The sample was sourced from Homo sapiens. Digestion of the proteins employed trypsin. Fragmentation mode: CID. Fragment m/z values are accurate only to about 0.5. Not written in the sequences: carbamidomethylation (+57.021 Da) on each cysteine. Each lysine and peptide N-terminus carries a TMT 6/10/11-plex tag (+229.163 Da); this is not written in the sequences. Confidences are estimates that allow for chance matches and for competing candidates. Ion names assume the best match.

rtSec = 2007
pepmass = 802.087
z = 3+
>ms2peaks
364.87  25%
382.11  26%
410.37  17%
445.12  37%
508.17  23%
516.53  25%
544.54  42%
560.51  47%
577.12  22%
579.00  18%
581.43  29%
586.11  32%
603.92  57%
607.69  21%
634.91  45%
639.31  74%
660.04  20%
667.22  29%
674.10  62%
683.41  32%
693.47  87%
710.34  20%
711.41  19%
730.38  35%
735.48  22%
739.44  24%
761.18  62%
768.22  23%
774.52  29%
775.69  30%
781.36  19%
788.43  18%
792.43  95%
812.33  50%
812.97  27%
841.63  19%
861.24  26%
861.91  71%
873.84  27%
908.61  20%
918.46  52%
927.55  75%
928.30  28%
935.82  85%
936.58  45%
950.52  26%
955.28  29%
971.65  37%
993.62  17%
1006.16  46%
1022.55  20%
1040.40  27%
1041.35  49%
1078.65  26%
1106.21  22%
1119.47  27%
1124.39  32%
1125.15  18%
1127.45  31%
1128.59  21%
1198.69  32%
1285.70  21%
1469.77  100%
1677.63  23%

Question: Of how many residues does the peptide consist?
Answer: 19 residues in total.

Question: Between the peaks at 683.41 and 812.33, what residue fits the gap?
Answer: The residue matching the gap of 128.92 is glutamate (E), residue mass 129.04.

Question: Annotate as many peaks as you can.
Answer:
560.51  b8 2+
603.92  b9 2+
639.31  b10 2+
674.10  b11-H2O 2+
683.41  y5
693.47  b4-NH3
735.48  y13 2+
739.44  b12 2+
812.33  y6
861.91  b14 2+
927.55  y7
993.62  b16 2+
1022.55  y8-H2O
1041.35  b17-H2O 2+
1198.69  y10
1285.70  y11
1469.77  y13

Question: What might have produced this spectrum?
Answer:
- QRPVPQPSSASLDEYTLMR	high, 99%